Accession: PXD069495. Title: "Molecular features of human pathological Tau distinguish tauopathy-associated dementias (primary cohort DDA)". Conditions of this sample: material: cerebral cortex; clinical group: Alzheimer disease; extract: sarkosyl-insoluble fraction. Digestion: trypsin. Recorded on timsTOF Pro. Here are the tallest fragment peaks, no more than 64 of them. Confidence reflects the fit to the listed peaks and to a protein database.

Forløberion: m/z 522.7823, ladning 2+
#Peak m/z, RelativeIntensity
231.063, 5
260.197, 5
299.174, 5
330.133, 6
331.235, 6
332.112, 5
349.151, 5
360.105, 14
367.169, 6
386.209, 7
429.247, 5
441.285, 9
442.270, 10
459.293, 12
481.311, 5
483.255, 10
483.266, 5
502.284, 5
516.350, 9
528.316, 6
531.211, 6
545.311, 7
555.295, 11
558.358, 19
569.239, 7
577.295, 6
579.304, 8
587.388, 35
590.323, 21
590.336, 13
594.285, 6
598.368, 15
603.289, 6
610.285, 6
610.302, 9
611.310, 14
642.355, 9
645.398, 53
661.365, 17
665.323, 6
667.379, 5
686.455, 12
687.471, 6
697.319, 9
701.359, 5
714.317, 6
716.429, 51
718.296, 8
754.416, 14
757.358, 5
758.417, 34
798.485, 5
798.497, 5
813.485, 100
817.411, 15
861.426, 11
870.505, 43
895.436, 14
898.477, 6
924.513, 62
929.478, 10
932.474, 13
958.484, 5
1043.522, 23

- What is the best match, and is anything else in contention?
  C(+71.04)GPASVQAIK
ID confidence: 0.99

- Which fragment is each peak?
  260.197 [y2]; 331.235 [y3]; 459.293 [y4]; 558.358 [y5]; 645.398 [y6]; 716.429 [y7]; 813.485 [y8]; 870.505 [y9]; 714.317 [b7]; 441.285 [y4-H2O]; 442.270 [y4-NH3]; 483.255 [internal PASVQ]
Likely also present: DDEVAQLKK, 2+, precursor 523.29. Ions: 231.063 [b2]; 360.105 [b3]; 516.350 [y4]; 587.388 [y5]; 686.455 [y6]